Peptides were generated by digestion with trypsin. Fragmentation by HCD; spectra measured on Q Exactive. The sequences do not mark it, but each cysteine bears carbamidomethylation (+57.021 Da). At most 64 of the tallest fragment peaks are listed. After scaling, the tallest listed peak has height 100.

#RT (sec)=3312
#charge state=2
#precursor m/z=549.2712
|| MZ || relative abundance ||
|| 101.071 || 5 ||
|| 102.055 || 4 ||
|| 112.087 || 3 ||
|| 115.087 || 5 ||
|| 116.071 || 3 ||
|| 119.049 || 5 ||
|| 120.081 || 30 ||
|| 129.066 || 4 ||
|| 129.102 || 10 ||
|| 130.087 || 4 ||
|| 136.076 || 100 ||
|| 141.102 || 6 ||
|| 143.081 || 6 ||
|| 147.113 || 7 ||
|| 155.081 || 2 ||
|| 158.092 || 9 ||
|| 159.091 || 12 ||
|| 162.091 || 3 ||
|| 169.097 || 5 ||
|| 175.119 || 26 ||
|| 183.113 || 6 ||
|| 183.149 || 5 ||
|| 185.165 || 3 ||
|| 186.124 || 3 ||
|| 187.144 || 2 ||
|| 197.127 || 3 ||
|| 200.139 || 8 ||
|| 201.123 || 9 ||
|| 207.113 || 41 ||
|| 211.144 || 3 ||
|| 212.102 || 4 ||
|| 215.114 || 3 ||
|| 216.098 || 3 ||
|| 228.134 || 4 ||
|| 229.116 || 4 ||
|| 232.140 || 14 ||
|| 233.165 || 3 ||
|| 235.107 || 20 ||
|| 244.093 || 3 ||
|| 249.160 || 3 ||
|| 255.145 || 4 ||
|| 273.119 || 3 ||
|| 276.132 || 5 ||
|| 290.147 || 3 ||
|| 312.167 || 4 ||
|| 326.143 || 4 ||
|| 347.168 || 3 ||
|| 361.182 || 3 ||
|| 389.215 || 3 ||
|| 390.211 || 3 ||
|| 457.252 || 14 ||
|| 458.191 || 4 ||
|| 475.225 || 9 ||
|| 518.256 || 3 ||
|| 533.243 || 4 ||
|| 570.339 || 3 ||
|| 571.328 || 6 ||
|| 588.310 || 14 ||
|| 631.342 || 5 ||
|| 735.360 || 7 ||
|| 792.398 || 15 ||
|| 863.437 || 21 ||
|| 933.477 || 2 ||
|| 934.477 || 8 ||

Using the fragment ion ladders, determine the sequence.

The neutral mass calculated from the precursor m/z 549.2712 and charge 2+ is 1096.528 Da.

y series | from C-terminus | start H2O + H+ (19.018):
y1 175.119: +156.101 = R
y2 232.140: +57.021 = G
y3 361.182: +129.042 = E
y4 475.225: +114.043 = N
y5 588.310: +113.085 = L/I
y7 792.398: +204.088 = perhaps F + G (order unknown)
y8 863.437: +71.039 = A
y9 934.477: +71.040 = A
Delta mass, final y ion to intact peptide (MH+): 163.06 = Y

Reading, N- to C-terminus: YAA[204.088]LNEGR (unresolved stretches are given as masses). I and L are not distinguished.

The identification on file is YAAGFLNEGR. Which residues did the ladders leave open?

- GF: calculated 204.090, observed 204.088
Its calculated mass is 1096.530 Da, and the precursor gives 1096.528.

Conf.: 0.99
Labelled peaks: int(AG-CO) = 101.07; imm(E) = 102.06; imm(R-NH3) = 112.09; int(AA-CO) = 115.09; imm(F) = 120.08; int(AG) = 129.07; imm(Y) = 136.08; int(AA) = 143.08; y1-NH3 = 158.09; y1 = 175.12; int(LN-CO) = 200.14; a2 = 207.11; y2-NH3 = 215.11; int(NE-CO) = 216.10; int(LN) = 228.13; y2 = 232.14; b2 = 235.11; int(NE) = 244.09; int(AGF) = 276.13; int(AAGF) = 347.17; y3 = 361.18; int(AGFL) = 389.22; y4 = 475.23; y5 = 588.31; y7 = 792.40; y8 = 863.44; y9 = 934.48